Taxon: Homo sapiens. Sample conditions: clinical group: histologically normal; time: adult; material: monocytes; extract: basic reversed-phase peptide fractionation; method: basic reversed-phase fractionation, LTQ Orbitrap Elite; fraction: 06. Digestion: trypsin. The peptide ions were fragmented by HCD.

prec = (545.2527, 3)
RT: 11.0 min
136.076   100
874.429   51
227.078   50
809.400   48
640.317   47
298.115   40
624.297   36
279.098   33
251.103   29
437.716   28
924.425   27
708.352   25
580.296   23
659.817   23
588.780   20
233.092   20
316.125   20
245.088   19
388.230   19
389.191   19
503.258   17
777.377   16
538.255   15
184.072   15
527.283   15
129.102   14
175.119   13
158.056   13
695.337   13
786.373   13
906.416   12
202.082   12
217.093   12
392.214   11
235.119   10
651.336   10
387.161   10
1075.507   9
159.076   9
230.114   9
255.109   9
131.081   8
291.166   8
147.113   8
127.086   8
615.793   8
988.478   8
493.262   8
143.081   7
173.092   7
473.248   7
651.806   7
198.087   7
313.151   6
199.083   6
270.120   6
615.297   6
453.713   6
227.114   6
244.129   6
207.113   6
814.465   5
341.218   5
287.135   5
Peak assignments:
y1	175.119
y3	388.230
y4	503.258
y5	640.317
y6	777.377
y6^2+	389.191
y7	874.429
y7^2+	437.716
y8	988.478
y9	1075.507
y9^2+	538.255
y10^2+	588.780
y11^2+	624.297
y12^2+	659.817
y13^2+	695.337
b2	158.056
b3	245.088
b4	316.125
b5	387.161
y11-18^2+	615.297
b3-18	227.078
b4-18	298.115
a3	217.093
int. SA-28	131.081
int. AA	143.081
int. SA	159.076
int. AT	173.092
int. SN-18	184.072
int. SN	202.082
int. SAA	230.114
int. PH	235.119
int. AAT	244.129
int. GSAA	287.135
y11-18^2+ isotope	615.793
Putative IDs:
1. (+43.01)-GGSAAATSNPHHDNVR (prob. 0.99)
Modified residues: carbamylation on the N-terminus; Monoisotopic mass: 1632.7353 Da; Precursor error: +0.6 ppm; Intensity explained: 55%; Bonds covered: 13 of 15; Protein's organism: Homo sapiens; Measured neutral mass: 1632.736 Da